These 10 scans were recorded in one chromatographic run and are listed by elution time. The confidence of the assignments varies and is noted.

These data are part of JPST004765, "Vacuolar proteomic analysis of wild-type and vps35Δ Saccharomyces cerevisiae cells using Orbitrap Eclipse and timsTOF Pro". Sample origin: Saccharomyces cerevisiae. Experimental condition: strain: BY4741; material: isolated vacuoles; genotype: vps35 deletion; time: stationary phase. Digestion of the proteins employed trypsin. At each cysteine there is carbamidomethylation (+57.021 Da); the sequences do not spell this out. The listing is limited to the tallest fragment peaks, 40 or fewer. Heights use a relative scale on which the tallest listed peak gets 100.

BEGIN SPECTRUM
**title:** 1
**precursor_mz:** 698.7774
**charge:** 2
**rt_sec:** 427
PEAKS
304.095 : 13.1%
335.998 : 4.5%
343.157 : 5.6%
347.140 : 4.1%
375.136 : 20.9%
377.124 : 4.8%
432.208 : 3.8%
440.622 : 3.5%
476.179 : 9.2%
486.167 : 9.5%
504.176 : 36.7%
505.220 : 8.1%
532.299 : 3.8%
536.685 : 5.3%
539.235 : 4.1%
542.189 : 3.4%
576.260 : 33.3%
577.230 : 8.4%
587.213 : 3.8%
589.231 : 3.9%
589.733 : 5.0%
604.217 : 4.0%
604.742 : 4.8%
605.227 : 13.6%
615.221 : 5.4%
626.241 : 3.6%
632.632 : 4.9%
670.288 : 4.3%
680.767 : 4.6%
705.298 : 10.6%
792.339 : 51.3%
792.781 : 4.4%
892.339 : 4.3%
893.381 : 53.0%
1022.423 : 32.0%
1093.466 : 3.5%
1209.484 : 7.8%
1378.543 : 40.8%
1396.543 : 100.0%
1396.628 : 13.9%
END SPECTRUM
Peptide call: none found

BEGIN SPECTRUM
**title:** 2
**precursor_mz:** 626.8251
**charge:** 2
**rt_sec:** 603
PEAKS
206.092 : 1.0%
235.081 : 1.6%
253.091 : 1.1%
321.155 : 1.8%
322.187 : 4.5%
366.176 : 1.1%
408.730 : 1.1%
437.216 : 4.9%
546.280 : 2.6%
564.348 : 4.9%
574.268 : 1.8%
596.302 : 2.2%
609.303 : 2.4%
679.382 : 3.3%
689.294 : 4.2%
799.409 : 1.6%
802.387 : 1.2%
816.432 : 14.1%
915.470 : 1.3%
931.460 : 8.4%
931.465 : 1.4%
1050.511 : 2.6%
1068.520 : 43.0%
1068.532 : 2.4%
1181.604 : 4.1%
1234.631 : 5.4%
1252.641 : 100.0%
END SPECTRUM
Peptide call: AIHDHDLIYR, confident
Modifications: none; Precursor mass error: -0.3 ppm; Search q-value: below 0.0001; Source protein: Casein kinase I homolog 3 (YCK3, P39962)
Explained peaks:
y_4 564.348
y_5 679.382
y_6 816.432
y_6²⁺ 408.730
y_7 931.465
y_8 1068.520
y_9 1181.604
b_3 322.187
b_4 437.216
b_5 574.268
b_6 689.294
b_7 802.387
b_8 915.470
y_2-NH3 321.155
y_6-NH3 799.409
y_8-H2O 1050.511
a_5 546.280
precursor 1252.641
internal HD 253.091
internal IHD 366.176

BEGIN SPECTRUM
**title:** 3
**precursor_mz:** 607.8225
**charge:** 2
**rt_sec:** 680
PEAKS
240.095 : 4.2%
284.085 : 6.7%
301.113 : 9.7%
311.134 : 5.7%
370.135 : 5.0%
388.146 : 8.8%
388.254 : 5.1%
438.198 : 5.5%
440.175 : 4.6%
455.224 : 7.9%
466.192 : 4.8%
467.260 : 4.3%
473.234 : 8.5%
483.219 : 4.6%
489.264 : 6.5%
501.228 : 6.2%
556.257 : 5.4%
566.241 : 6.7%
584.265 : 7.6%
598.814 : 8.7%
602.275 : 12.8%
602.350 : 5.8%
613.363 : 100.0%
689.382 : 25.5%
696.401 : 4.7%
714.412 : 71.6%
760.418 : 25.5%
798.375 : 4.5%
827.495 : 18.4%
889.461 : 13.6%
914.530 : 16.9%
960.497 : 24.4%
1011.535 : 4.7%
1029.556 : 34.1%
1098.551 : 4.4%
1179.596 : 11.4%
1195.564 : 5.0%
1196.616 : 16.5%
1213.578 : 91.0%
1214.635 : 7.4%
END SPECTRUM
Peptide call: DNGGQELIVAAK, possible
Explained peaks:
y_4 388.254
precursor-H2O²⁺ 598.814
precursor 1214.635

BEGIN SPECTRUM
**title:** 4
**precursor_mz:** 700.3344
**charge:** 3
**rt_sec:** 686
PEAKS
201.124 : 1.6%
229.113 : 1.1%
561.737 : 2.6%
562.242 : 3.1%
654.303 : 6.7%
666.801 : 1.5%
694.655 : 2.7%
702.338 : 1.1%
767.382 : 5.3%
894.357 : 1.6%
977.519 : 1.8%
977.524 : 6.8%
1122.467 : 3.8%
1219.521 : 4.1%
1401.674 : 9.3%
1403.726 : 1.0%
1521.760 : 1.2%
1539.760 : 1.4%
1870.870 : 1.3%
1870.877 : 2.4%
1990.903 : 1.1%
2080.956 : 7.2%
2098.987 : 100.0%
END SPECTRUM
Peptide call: no peptide assigned

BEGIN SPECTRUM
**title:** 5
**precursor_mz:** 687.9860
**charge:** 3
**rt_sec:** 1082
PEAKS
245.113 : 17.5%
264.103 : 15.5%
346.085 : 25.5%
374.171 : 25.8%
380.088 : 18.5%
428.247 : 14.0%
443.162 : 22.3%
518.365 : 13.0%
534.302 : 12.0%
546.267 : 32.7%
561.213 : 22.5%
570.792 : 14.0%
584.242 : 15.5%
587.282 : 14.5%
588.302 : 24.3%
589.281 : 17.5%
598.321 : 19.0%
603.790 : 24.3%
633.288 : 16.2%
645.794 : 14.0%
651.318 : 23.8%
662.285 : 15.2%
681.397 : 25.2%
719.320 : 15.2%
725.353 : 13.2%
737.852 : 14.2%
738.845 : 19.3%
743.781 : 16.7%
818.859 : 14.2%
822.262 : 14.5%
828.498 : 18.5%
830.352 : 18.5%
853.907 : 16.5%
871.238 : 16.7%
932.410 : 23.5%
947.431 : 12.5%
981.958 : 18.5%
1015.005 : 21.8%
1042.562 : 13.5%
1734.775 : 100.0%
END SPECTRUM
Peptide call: not identified

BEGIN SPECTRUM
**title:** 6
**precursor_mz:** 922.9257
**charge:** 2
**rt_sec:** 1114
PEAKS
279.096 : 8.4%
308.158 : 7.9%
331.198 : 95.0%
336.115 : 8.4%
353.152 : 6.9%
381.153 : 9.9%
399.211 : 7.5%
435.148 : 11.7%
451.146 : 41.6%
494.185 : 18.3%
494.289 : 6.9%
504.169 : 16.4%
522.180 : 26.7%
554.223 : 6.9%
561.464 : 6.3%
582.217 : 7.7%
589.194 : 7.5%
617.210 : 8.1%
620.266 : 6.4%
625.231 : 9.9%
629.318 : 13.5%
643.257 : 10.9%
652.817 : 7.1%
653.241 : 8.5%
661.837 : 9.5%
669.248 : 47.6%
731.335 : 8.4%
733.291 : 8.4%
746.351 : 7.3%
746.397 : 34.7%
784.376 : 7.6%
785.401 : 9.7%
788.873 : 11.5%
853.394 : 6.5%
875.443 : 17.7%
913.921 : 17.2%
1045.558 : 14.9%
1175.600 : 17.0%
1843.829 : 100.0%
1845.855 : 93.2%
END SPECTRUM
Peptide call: unknown

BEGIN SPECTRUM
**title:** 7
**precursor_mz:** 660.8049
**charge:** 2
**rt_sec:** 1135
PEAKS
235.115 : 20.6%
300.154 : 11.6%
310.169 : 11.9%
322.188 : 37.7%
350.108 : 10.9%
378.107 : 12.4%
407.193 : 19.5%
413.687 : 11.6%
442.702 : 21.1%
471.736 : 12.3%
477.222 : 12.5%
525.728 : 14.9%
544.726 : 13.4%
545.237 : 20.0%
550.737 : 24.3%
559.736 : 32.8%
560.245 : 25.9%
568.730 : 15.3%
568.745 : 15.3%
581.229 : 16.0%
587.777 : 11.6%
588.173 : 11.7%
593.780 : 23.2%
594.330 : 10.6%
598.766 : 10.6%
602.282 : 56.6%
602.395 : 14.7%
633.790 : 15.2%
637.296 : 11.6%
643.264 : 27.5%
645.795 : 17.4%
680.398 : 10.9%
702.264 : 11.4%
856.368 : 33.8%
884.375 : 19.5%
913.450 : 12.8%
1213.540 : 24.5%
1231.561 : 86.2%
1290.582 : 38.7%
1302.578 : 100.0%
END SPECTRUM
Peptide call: not identified

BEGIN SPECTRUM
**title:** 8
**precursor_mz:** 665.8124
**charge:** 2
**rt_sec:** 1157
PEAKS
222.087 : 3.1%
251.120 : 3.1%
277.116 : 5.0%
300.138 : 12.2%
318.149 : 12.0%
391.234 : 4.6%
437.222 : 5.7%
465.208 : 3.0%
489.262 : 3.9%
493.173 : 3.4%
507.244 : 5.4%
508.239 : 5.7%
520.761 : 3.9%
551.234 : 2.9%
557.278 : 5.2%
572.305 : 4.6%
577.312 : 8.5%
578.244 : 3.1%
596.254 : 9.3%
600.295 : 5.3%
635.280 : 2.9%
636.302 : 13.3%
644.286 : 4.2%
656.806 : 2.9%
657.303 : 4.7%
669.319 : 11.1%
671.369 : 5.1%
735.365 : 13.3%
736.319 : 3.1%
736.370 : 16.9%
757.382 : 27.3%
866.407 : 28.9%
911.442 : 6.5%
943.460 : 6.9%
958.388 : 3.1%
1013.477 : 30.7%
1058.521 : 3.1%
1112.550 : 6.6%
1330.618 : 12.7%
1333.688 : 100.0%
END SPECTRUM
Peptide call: MSVFMVM(+15.99)DLNK, confident
Modifications: oxidation on M7; Precursor mass error: -2.1 ppm; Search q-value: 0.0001; Source protein: V-type proton ATPase subunit a, Golgi isoform (STV1, P37296)
Explained peaks:
y_4 489.262
y_5 636.302
y_6 735.365
y_7 866.407
y_8 1013.477
y_8²⁺ 507.244
y_9 1112.550
y_10²⁺ 600.295
b_3 318.149
b_4 465.208
b_5 596.254
y_5-CH4SO 572.305
y_6-CH4SO 671.369
b_3-H2O 300.138
b_5-H2O 578.244
a_4 437.222
precursor-H2O²⁺ 656.806
precursor-NH3²⁺ 657.303
precursor 1330.618
internal MVM(+15.99)D 493.173

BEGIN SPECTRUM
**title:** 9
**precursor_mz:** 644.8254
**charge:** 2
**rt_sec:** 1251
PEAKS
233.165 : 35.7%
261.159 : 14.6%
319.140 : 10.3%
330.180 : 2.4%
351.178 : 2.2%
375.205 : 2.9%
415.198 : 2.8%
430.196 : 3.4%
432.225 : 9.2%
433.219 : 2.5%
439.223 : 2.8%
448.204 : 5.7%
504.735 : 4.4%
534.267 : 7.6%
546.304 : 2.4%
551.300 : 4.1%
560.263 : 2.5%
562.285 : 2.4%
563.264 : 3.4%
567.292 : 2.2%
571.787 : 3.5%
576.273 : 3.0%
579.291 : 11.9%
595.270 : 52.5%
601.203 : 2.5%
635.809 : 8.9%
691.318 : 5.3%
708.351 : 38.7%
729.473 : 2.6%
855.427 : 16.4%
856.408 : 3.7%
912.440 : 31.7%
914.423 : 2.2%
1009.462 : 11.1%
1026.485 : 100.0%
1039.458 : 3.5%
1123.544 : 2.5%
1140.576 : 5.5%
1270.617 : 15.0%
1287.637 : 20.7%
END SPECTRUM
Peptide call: FLFDDIYLDK, possible
Explained peaks:
b_2 261.159
b_7 914.423
y_7-H2O²⁺ 432.225
y_9-H2O 1123.544
y_9-H2O²⁺ 562.285
a_2 233.165
precursor-H2O²⁺ 635.809

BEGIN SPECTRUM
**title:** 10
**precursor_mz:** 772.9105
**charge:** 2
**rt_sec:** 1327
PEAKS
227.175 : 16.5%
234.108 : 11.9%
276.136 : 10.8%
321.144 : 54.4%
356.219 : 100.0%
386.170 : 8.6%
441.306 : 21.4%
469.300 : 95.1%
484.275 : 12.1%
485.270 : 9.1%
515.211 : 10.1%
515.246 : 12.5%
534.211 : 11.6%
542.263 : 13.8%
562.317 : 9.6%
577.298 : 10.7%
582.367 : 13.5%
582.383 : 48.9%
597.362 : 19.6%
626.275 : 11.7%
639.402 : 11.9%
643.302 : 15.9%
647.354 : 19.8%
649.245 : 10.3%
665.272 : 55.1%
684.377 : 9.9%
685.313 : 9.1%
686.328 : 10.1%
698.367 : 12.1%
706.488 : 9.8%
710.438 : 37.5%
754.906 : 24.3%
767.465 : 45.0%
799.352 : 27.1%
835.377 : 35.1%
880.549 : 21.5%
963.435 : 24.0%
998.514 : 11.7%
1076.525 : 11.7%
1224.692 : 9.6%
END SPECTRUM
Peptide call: none found